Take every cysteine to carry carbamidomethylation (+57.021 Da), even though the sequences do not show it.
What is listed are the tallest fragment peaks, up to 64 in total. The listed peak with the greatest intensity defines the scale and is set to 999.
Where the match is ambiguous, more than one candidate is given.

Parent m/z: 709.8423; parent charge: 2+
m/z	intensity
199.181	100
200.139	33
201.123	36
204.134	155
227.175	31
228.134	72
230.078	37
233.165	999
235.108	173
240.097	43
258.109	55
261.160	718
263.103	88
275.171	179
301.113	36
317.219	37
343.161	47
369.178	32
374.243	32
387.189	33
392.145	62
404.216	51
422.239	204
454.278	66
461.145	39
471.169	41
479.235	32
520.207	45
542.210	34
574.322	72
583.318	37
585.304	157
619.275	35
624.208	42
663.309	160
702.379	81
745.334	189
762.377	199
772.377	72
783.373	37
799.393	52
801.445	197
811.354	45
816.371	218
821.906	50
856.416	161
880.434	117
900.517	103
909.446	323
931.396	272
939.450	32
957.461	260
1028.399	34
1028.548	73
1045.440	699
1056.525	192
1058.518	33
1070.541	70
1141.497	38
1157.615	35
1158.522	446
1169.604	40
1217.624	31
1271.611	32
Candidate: FLINDACYFAGK - very strong, 99%
Mods: only the fixed ones | Calculated monoisotopic mass: 1417.6700 Da | Share of listed intensity explained: 59% | Bonds covered: 10 of 11 | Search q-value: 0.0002 | From protein: Molybdopterin-synthase adenylyltransferase (moeB, O67348) | Position in protein: 136-147 | Organism: Aquifex aeolicus | Observed mass: 1417.670 Da | Residues the ladder does not order: G11-K12
Annotated peaks: 199.181 -> int LI-CO; 200.139 -> int IN-CO; 204.134 -> y2; 227.175 -> int LI; 228.134 -> int IN; 230.078 -> int ND; 233.165 -> a2; 261.160 -> b2; 275.171 -> y3; 301.113 -> int NDA; 343.161 -> int IND; 374.243 -> b3; 422.239 -> y4; 461.145 -> int NDAC; 471.169 -> int CYF; 542.210 -> int ACYF; 585.304 -> y5; 745.334 -> y6; 816.371 -> y7; 931.396 -> y8; 1045.440 -> y9; 1141.497 -> y10-NH3; 1158.522 -> y10; 1271.611 -> y11

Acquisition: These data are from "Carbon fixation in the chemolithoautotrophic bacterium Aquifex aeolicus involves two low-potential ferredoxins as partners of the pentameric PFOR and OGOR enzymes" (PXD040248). The sample material stems from Aquifex aeolicus. Recorded for this sample: strain: VF5; material: cells; medium: SME mineral medium with thiosulfate under H2/CO2; time: late exponential phase; extract: total protein extract (5% SDS), S-Trap digestion. The digestion used trypsin. Instrument: Q Exactive, HCD.